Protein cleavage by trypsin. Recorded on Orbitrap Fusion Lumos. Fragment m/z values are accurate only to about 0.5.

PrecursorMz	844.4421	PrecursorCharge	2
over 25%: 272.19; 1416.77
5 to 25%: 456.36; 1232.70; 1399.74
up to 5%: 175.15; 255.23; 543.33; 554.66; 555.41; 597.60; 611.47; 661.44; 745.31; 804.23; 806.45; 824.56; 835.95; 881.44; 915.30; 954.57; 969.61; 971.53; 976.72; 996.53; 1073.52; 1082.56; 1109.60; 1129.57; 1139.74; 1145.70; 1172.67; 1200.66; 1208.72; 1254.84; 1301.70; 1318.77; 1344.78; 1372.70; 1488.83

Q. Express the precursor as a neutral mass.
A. Take the m/z, subtract 1.00728, multiply what remains by 2, and you get 1686.870 Da.

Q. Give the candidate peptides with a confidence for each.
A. RALDSPLSNFVTDPR [firm]

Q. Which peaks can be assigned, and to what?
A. 1416.77 b13, 272.19 y2, 456.36 b4, 1399.74 b13-NH3, 1232.70 y11, 175.15 y1, 1200.66 b11, 1301.70 b12, 954.57 b9, 543.33 b5

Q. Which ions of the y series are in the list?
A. y1, y2 and y11.

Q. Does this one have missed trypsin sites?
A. 1 found, after R1.